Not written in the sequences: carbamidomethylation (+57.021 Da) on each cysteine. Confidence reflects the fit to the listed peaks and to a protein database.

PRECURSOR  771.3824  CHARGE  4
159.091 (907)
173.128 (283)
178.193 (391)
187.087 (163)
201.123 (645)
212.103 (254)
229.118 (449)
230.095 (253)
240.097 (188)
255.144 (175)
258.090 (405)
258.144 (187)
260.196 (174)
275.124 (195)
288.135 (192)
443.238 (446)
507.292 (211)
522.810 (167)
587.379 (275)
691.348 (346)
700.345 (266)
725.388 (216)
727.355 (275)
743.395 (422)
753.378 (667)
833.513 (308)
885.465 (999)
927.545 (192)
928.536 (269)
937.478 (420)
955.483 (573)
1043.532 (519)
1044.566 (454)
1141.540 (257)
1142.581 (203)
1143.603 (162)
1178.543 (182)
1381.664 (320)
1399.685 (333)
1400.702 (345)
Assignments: 159.091 Imm-W; 173.128 a2; 201.123 b2; 230.095 PC-CO internal; 258.090 PC internal; 258.144 b3; 288.135 TW internal; 443.238 y8(2+); 507.292 b6-H2O; 691.348 y13-H2O(2+); 700.345 y13(2+); 885.465 y8; 937.478 b11-H2O; 955.483 b11; 1043.532 y10; 1381.664 y13-H2O; 1399.685 y13
ID: SLGPLGGGSQTWEGSGVLPCVGTPAEQALEK
Confidence: about even
Runners-up: none close

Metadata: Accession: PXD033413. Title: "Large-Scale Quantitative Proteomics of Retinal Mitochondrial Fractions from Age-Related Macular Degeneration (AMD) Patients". Derived from Homo sapiens. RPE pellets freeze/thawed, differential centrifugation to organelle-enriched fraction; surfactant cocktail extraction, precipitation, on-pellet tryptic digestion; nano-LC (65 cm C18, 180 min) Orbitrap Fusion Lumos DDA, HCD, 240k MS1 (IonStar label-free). Sample conditions: material: retinal pigment epithelium, organelle-enriched fraction; clinical group: early AMD (Minnesota Grading System stage 2). The peptides result from digestion with trypsin. Acquisition was done on Orbitrap Fusion Lumos.